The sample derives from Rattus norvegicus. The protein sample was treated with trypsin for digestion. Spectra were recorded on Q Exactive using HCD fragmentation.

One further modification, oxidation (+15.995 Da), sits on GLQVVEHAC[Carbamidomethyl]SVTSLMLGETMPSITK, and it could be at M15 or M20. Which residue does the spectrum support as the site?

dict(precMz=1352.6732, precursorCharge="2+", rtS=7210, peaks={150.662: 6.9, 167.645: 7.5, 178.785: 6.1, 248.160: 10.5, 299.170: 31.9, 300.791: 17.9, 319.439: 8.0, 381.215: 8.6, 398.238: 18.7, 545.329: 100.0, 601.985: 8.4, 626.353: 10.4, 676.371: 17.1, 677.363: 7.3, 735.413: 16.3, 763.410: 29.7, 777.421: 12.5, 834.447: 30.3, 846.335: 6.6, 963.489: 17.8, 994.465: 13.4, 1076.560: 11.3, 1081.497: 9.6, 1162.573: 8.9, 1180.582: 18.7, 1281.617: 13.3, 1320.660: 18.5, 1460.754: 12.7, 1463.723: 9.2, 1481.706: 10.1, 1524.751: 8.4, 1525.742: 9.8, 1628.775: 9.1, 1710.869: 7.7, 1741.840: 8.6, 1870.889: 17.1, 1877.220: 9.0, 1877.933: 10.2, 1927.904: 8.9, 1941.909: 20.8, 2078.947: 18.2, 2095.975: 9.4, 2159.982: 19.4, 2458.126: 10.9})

The evidence from y6 at 676.371, y7 at 777.421 and y9 at 963.489 fits M15 and not M20. Answer: M15 (GLQVVEHAC[Carbamidomethyl]SVTSLM[Oxidation]LGETMPSITK).

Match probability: 0.99
Fragment ions: 248.160 y2; 299.170 b3; 381.215 b4-NH3; 398.238 b4; 545.329 y5; 626.353 b6; 676.371 y6; 735.413 a7; 763.410 b7; 777.421 y7; 834.447 b8; 963.489 y9; 994.465 b9; 1076.560 y10; 1081.497 b10; 1162.573 b11-H2O; 1180.582 b11; 1281.617 b12; 1320.660 prec-CH4SO++; 1460.754 y14-CH4SO; 1463.723 b14-H2O; 1524.751 y14; 1525.742 y14 isotope; 1628.775 b15; 1710.869 y16; 1741.840 b16; 1870.889 y17; 1877.933 y18-CH4SO; 1927.904 b18; 1941.909 y18; 2159.982 b20